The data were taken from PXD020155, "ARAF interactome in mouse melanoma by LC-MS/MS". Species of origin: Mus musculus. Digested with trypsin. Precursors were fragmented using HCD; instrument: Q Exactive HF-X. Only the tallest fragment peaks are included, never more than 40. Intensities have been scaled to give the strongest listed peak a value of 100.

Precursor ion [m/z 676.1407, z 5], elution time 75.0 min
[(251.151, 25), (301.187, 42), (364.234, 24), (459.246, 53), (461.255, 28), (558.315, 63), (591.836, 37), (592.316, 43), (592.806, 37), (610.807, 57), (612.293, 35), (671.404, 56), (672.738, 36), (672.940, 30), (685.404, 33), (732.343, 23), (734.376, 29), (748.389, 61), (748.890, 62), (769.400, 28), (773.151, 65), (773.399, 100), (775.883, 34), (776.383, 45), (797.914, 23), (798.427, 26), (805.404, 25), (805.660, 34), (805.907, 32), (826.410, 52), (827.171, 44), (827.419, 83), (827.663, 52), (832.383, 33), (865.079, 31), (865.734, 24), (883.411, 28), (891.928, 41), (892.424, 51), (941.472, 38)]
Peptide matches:
#1 ASEPAGGPRREDIVDTMVFKPSDVLLVHFR + a calcium ion in place of two protons (+37.947 Da) (site open) (confidence 40%)
Assigned peaks: 459.25 = y3 | 558.32 = y4 | 610.81 = y10^2 | 612.29 = b12^2 | 671.40 = y5 | 672.74 = prec-NH3^5 | 672.94 = prec-NH3^5 13C | 748.39 = y12^2 | 748.89 = y12^2 13C | 775.88 = b15^2 | 776.38 = b15^2 13C | 797.91 = y13^2 | 805.40 = b9-H2O | 826.41 = b16^2 | 865.08 = b24^3 | 883.41 = b17-NH3^2 | 891.93 = b17^2 | 892.42 = b17^2 13C | 941.47 = b18^2